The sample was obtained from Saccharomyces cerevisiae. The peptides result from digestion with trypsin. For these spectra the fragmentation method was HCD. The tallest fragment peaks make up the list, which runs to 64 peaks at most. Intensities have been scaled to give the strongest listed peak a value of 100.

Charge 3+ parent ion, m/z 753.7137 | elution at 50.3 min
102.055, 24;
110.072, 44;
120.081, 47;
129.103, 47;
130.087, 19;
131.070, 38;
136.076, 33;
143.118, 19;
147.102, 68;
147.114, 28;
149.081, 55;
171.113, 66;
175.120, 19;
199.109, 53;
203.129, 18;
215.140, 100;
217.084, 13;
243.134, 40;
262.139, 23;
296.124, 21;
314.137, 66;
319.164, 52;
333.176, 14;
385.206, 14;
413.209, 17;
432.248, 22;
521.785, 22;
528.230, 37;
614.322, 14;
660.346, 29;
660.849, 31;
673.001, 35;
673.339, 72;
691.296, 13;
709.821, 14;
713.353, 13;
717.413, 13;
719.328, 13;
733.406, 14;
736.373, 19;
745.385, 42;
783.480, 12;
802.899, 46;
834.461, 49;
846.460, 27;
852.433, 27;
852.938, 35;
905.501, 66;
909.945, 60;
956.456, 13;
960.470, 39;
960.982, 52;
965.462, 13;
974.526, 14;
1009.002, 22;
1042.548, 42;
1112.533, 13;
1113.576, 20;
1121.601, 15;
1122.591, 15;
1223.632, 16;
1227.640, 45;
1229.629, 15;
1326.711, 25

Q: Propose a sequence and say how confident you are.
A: LEPTDVDYVNAHATSTLLGDK 99%

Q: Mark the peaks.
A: 147.114 [y1 +K], 262.139 [y2 +D], 319.164 [y3 +G], 432.248 [y4 +L], 733.406 [y7 +STL], 834.461 [y8 +T], 905.501 [y9 +A], 1042.548 [y10 +H], 521.785 [y10^2], 1113.576 [y11 +A], 1227.640 [y12 +N], 614.322 [y12^2], 1326.711 [y13 +V], 745.385 [y14^2 +Y], 802.899 [y15^2 +D], 852.433 [y16^2 +V], 909.945 [y17^2 +D], 960.470 [y18^2 +T], 1009.002 [y19^2 +P], 673.001 [y19^3], 243.134 [b2 +LE], 129.103 [y1-H2O], 130.087 [y1-NH3], 736.373 [y14-H2O^2], 215.140 [a2], 143.118 [internal LG-CO], 171.113 [internal LG], 199.109 [internal PT], 217.084 [internal TD], 296.124 [internal PTD-H2O], 314.137 [internal PTD], 528.230 [internal PTDVD], 691.296 [internal PTDVDY], 102.055 [imm(E)], 110.072 [imm(H)], 136.076 [imm(Y)], 673.339 [y19^3 isotope], 852.938 [y16^2 isotope]